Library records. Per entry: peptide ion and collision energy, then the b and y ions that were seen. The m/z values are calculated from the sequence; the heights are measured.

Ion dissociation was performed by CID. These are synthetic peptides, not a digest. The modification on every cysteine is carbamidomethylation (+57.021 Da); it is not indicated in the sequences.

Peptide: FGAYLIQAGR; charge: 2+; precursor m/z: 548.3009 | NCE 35
175.119	4	y1
205.097	19	b2
232.140	15	y2
276.134	31	b3
303.178	36	y3
410.737	4	y7^2+
431.236	96	y4
439.198	36	b4
446.256	13	y8^2+
474.767	2	y9^2+
544.320	84	y5
552.282	4	b5
657.404	100	y6
665.366	53	b6
793.424	24	b7
820.468	57	y7
864.461	17	b8
891.505	16	y8
921.483	6	b9
948.526	7	y9

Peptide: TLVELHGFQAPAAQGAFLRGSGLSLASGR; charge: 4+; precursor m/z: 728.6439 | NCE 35
319.172	4	y3
390.210	6	y4
483.604	1	y15^3+
503.294	4	y5
513.274	6	b9^2+
526.290	4	y16^3+
530.797	4	y11^2+
548.793	16	b10^2+
549.969	5	y17^3+
556.334	1	b5
587.339	4	y12^2+
590.326	7	y6
597.319	5	b11^2+
605.999	99	y19^3+
629.678	15	y20^3+
632.838	11	b12^2+
660.873	7	y13^2+
668.356	12	b13^2+
670.030	3	b19^3+
672.364	2	y21^3+
693.393	1	b6
696.391	11	y14^2+
703.410	2	y7
718.048	4	b21^3+
760.431	5	y8
774.750	6	b23^3+
786.081	2	y24^3+
788.931	27	y16^2+
796.415	6	b16^2+
803.761	2	b24^3+
824.450	23	y17^2+
841.455	4	b25^3+
847.463	2	y9
859.968	10	y18^2+
865.134	7	b26^3+
866.789	8	y26^3+
869.949	2	b17^2+
894.145	11	b27^3+
897.483	3	b8
899.812	100	y27^3+
904.485	5	y10
908.495	82	y19^2+
926.491	4	b18^2+
944.013	12	y20^2+
1008.043	2	y21^2+
1025.542	5	b9
1076.568	2	b21^2+
1096.579	22	b10
1105.079	6	b22^2+
1161.621	3	b23^2+

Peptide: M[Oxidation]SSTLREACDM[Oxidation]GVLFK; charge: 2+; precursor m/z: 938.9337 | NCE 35
407.265	20	y3
563.355	10	y5
710.391	60	y6
735.805	20	b13^2+
792.347	30	b14^2+
865.881	20	b15^2+
892.419	20	b8
1052.450	10	b9
1167.477	100	b10
1470.602	20	b13
1583.686	30	b14

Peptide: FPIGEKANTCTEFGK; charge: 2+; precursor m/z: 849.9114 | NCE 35
351.203	25	y3
358.213	17	b3
415.234	4	b4
429.229	4	b8^2+
480.245	4	y4
514.229	8	y9^2+
544.277	21	b5
559.769	4	b10^2+
578.277	17	y10^2+
581.293	17	y5
610.292	12	b11^2+
642.798	8	y11^2+
671.309	38	y12^2+
672.372	33	b6
674.814	17	b12^2+
727.851	58	y13^2+
741.324	42	y6
743.409	29	b7
748.348	17	b13^2+
776.859	100	b14^2+
842.371	33	y7
857.452	12	b8
956.414	42	y8
958.499	17	b9
1027.451	96	y9
1118.530	12	b10
1155.546	54	y10
1219.578	12	b11
1284.589	8	y11
1341.610	79	y12
1348.620	50	b12
1454.694	29	y13
1495.689	29	b13
1551.747	8	y14
1552.710	12	b14

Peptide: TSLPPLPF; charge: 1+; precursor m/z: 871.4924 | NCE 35
570.329	100	y5
609.361	47	b6
683.413	10	y6
706.413	2	b7